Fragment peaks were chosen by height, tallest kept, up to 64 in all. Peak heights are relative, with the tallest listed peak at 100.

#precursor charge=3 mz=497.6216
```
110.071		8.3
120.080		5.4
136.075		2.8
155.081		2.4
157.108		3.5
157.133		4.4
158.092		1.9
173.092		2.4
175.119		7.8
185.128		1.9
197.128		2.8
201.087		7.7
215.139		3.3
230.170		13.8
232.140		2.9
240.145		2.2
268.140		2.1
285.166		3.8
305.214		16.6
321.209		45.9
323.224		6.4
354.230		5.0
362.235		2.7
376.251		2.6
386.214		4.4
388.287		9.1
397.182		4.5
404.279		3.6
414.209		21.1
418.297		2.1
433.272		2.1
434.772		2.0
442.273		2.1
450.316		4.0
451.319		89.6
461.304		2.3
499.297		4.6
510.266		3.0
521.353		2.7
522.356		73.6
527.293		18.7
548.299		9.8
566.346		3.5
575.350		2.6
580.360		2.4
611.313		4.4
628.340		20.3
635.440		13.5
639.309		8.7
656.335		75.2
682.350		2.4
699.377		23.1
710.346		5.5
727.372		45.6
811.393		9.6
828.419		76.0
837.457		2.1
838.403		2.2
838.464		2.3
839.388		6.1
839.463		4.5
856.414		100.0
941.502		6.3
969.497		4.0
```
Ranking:
* RQELEAELAK[TMTpro] (99%)
PTMs: a TMTpro tag on K10
Formula: C58[13C]7H112N16[15N]2O21
Calculated mass: 1489.8425 Da
Mass error: +0.3 ppm
Share of listed intensity explained: 77%
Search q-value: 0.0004
Taxon: Mus musculus
Precursor neutral mass: 1489.843 Da
Order not shown by the fragments: R1-Q2
Peaks accounted for:
```
110.071		8.3 [unknown]
120.080		5.4 [unknown]
136.075		2.8 [unknown]
155.081		2.4 [unknown]
157.108		3.5 [unknown]
157.133		4.4 [int(LA-CO)]
158.092		1.9 [unknown]
173.092		2.4 [int(EA-CO)]
175.119		7.8 [unknown]
185.128		1.9 [int(LA)]
197.128		2.8 [unknown]
201.087		7.7 [int(EA)]
215.139		3.3 [unknown]
230.170		13.8 [unknown]
232.140		2.9 [unknown]
240.145		2.2 [unknown]
268.140		2.1 [b2-NH3]
285.166		3.8 [b2]
305.214		16.6 [tag ion]
321.209		45.9 [unknown]
323.224		6.4 [unknown]
354.230		5.0 [unknown]
362.235		2.7 [unknown]
376.251		2.6 [unknown]
386.214		4.4 [a3]
388.287		9.1 [unknown]
397.182		4.5 [b3-NH3]
404.279		3.6 [unknown]
414.209		21.1 [b3]
418.297		2.1 [unknown]
433.272		2.1 [unknown]
434.772		2.0 [unknown]
442.273		2.1 [unknown]
450.316		4.0 [unknown]
451.319		89.6 [y1]
461.304		2.3 [unknown]
499.297		4.6 [a4]
510.266		3.0 [b4-NH3]
521.353		2.7 [unknown]
522.356		73.6 [y2]
527.293		18.7 [b4]
548.299		9.8 [unknown]
566.346		3.5 [unknown]
575.350		2.6 [unknown]
580.360		2.4 [unknown]
611.313		4.4 [unknown]
628.340		20.3 [a5]
635.440		13.5 [y3]
639.309		8.7 [b5-NH3]
656.335		75.2 [b5]
682.350		2.4 [unknown]
699.377		23.1 [a6]
710.346		5.5 [b6-NH3]
727.372		45.6 [b6]
811.393		9.6 [unknown]
828.419		76.0 [a7]
837.457		2.1 [unknown]
838.403		2.2 [b7-H2O]
838.464		2.3 [unknown]
839.388		6.1 [b7-NH3]
839.463		4.5 [unknown]
856.414		100.0 [b7]
941.502		6.3 [a8]
969.497		4.0 [b8]
```

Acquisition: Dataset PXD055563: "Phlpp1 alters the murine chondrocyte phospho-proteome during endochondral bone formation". Derived from Mus musculus. Digestion: trypsin. Spectra were acquired on Orbitrap Fusion Lumos.